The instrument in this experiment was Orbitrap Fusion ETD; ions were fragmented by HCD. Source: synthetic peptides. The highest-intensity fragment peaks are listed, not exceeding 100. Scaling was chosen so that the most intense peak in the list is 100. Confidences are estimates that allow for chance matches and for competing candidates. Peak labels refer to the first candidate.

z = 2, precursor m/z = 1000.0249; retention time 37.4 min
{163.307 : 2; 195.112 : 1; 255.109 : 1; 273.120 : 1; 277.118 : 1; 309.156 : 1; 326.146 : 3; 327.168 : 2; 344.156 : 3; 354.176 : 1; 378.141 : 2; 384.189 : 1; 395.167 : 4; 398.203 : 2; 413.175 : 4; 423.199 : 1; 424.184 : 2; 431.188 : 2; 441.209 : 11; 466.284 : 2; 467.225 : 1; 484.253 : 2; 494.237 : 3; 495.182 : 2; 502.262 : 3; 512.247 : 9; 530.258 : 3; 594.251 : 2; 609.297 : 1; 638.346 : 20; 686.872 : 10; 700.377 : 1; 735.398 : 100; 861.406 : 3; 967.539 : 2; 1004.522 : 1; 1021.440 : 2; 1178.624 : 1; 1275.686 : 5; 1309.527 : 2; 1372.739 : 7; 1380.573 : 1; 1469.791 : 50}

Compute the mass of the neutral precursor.
1998.035 Da = 2 × (m/z − 1.00728).

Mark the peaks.
735.398 y14^2; 1469.791 y14; 638.346 y12^2; 686.872 y13^2; 512.247 b7-H2O; 1372.739 y13; 1275.686 y12; 413.175 b6-H2O; 530.258 b7; 344.156 b5; 326.146 b5-H2O; 502.262 a7; 431.188 b6; 967.539 y9; 1178.624 y11; 255.109 b4-H2O; 273.120 b4; 609.297 b8-H2O; 700.377 y6; 309.156 internal PPN; 195.112 internal PP

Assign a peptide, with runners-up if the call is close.
SAGGASVPPPPNPAVSFPPPR
Certainty: 0.99
Lower-ranked matches: none

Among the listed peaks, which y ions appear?
y6, y9, y11, y12, y13 and y14.